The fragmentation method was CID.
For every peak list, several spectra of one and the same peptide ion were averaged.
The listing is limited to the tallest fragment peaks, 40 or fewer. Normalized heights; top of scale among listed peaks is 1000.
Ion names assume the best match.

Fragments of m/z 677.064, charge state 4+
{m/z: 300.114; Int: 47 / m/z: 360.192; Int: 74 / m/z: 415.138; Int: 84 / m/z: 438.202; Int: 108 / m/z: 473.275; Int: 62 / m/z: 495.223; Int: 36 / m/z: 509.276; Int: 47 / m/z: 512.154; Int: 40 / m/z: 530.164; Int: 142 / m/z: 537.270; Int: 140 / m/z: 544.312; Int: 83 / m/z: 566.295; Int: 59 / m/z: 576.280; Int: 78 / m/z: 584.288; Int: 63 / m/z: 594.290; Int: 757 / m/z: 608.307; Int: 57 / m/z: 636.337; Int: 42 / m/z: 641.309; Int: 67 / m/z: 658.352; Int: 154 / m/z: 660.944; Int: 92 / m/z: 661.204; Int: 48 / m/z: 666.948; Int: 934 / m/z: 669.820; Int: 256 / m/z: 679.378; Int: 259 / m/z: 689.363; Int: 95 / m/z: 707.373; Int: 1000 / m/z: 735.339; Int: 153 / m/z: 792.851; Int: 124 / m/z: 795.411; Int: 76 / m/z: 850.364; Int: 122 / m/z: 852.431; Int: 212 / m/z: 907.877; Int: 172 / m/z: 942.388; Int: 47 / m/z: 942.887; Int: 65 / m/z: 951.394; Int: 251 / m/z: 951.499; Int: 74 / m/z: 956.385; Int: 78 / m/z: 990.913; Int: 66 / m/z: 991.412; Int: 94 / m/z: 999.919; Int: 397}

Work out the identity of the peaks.
y4: 360.192
y5: 473.275
y6: 544.312
y7: 658.352
y8: 795.411
y9: 852.431
y10: 951.499
y12^2: 584.288
y13^2: 641.309
y14^2: 669.820
y15^2: 735.339
y16^2: 792.851
y17^2: 850.364
y18^2: 907.877
y19^2: 951.394
y20^2: 999.919
y20^3: 666.948
b5: 438.202
b6: 537.270
b7: 594.290
b8: 707.373
y19-H2O^2: 942.388
y19-NH3^2: 942.887
y20-H2O^2: 990.913
y20-NH3^2: 991.412
b7-H2O: 576.280
b8-H2O: 689.363
a6: 509.276
a7: 566.295
a8: 679.378
internal PSD: 300.114
internal PSDD: 415.138
internal PSDDD: 530.164
internal PSDDDM: 661.204

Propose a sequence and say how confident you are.
AHGTAVGLPSDDDMGNSEVGHNALGAGR
Estimated confidence: 99%

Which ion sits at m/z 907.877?
What appears at m/z 907.877 is y18^2, namely the last 18 residues (DDDMGNSEVGHNALGAGR), charge 2+.